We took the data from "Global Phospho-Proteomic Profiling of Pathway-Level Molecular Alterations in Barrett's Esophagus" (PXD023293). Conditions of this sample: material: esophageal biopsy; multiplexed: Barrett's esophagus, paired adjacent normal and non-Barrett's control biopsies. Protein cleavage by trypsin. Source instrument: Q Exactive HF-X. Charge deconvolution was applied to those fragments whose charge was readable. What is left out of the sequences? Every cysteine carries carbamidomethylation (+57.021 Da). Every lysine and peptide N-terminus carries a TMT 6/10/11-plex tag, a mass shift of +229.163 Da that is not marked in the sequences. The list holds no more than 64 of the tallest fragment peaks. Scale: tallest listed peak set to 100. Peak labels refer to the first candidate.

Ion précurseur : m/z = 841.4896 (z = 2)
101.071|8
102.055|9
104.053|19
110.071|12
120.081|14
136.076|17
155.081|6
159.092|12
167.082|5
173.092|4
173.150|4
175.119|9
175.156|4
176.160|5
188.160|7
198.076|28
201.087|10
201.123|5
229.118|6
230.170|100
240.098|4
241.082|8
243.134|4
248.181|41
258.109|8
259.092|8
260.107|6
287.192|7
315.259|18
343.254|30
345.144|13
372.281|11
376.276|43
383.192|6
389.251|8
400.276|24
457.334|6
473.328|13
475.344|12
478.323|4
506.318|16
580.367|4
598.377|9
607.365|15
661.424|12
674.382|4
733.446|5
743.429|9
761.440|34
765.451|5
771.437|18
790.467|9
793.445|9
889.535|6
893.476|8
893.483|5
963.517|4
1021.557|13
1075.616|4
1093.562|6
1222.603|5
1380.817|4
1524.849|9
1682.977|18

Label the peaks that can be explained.
- y1, 376.28
- y2, 475.34
- y3, 661.42
- y4, 790.47
- y5, 889.54
- y6, 1075.62
- b1, 343.25
- b2, 506.32
- b3, 607.37
- b4, 793.45
- b6, 1021.56
- y2-H2O, 457.33
- a1, 315.26
- a2, 478.32
- a4, 765.45
- imm. E, 102.06
- imm. Y, 136.08
- imm. W, 159.09
- whole tag, 230.17

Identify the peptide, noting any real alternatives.
LYTWVEWVK
Estimated confidence: 99%

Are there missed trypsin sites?
There are none.

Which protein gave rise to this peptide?
Leucine--tRNA ligase, cytoplasmic (LARS1, Q9P2J5), residues 767 to 775.

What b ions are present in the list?
b1, b2, b3, b4 and b6.